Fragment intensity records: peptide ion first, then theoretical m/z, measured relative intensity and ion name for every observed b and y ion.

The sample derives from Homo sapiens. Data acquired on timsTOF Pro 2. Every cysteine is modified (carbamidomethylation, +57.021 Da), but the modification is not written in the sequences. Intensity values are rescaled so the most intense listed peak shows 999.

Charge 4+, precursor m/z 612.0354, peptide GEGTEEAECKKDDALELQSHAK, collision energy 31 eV
244.093   531 b3
342.195   397 y6++
442.241   623 y4
474.183   184 b5
570.299   241 y5
610.267   149 b11++
674.263   213 b7
683.383   999 y6
812.426   241 y7
817.354   517 b15++
886.436   404 y15++
921.954   198 y16++
925.510   78 y8
986.476   78 y17++
996.547   290 y9
1520.617   78 b14

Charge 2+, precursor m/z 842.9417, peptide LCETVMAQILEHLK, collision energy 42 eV
274.122   292 b2
397.256   112 y3
403.165   606 b3
504.212   561 b4
526.298   618 y4
603.281   618 b5
639.382   999 y5
734.321   236 b6
752.466   629 y6
880.525   326 y7
933.417   135 b8
951.562   887 y8
1082.603   853 y9
1181.671   258 y10
1282.719   258 y11
1411.761   112 y12

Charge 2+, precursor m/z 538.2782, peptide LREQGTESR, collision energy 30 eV
262.151   649 y2
391.194   849 y3
549.263   849 y5
677.321   999 y6
806.364   766 y7
814.405   782 b7

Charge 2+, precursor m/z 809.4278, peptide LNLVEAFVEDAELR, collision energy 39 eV
228.134   472 b2
288.203   472 y2
341.218   790 b3
417.246   218 y3
440.287   318 b4
488.283   917 y4
603.310   518 y5
640.366   227 b6
732.352   527 y6
787.435   427 b7
831.421   899 y7
886.503   236 b8
978.489   799 y8
1049.526   999 y9
1178.569   608 y10
1277.637   545 y11
1390.721   182 y12

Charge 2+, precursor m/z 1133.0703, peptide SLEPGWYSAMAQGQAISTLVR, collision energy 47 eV
575.351   733 y5
670.320   999 b6
759.472   216 y7
833.383   949 b7
944.552   682 y9
1143.648   966 y11
1193.530   166 b11
1274.688   833 y12
1345.726   166 y13
1432.758   166 y14
1506.668   183 b14
1595.821   350 y15

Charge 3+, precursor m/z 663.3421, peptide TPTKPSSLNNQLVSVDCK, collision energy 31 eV
307.143   127 y2
406.729   87 b8++
422.170   103 y3
428.250   555 b4
520.772   999 b10++
521.239   349 y4
584.801   587 b11++
608.271   666 y5
641.344   531 b12++
707.339   563 y6
812.451   182 b8
820.423   87 y7
926.494   373 b9
1062.525   333 y9
1168.596   79 b11

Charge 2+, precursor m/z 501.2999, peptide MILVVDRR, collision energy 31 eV
245.132   658 b2
331.220   999 y2
358.216   291 b3
457.284   303 b4
545.315   139 y4
556.353   152 b5
644.384   139 y5
671.380   139 b6
757.468   885 y6